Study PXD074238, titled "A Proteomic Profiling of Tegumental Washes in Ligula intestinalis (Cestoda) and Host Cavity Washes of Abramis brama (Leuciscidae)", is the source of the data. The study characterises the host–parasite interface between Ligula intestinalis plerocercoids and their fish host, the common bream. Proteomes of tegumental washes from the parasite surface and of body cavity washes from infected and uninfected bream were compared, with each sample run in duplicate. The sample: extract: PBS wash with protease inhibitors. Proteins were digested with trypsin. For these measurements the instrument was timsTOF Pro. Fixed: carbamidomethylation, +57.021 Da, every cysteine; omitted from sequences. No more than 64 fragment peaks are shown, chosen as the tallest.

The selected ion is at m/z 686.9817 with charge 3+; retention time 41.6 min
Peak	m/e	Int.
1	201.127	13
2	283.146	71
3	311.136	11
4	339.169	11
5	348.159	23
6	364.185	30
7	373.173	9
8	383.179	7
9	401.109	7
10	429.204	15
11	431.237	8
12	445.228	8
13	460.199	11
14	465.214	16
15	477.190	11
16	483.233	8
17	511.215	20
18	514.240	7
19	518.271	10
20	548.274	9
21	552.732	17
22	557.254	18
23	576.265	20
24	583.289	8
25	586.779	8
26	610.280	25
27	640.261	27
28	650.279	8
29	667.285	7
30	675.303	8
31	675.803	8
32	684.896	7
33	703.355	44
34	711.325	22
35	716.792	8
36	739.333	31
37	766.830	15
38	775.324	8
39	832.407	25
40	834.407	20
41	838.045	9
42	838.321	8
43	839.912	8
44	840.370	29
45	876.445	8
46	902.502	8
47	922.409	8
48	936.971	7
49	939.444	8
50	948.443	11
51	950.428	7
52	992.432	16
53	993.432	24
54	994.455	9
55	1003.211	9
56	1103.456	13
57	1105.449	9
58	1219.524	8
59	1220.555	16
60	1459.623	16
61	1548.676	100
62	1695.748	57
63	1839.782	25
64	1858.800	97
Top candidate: TVYFAEEVQCEGQSFHK (0.99)
Formula: C91H131N23O30S; Matched intensity: 47%; Precursor neutral mass: 2057.923 Da; Residues the ladder does not order: T1-V2, G12-Q13, F15-K17
Peaks accounted for: 431.237 y3 | 518.271 y4 | 703.355 y6 | 832.407 y7 | 992.432 y8 | 610.280 y10^2 | 739.333 y12^2 | 1548.676 y13 | 1695.748 y14 | 1858.800 y15 | 201.127 b2 | 364.185 b3 | 711.325 b6 | 840.370 b7 | 939.444 b8 | 1103.456 y9-NH3 | 1459.623 y12-H2O